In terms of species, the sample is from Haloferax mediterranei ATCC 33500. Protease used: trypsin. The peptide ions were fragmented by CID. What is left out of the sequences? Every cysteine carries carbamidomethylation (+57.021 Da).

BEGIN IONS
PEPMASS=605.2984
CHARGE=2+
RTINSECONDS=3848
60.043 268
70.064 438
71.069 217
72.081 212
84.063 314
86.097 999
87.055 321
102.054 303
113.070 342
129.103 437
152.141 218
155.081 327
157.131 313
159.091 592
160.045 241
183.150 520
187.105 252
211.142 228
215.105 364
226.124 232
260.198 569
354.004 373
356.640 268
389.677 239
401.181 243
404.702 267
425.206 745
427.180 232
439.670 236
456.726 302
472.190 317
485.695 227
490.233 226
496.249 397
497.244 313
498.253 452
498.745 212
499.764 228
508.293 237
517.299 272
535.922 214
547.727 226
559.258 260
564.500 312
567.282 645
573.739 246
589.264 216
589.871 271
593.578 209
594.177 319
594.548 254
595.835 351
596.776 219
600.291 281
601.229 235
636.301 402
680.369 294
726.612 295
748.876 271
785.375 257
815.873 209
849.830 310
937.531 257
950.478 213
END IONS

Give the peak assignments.
425.21: y3 +SYR; 496.25: y4 +A; 567.28: y5 +A; 680.37: y6 +L; 498.25: y8(2+) +WE; 215.11: b2 +VD; 401.18: b3 +W; 785.38: b7; 187.11: a2; 596.78: precursor-17(2+); 60.04: S immonium; 72.08: V immonium; 86.10: L/I immonium; 102.05: E immonium; 159.09: W immonium

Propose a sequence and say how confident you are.
VDWELAASYR
Probability correct: 99%
Other candidates: n/a

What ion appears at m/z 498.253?
Ion y8(2+) is the peak at m/z 498.253: the last 8 residues (WELAASYR), charge 2+.

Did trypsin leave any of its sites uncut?
None.

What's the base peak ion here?
m/z 86.097 is due to L/I immonium, that is, the immonium ion of leucine or isoleucine.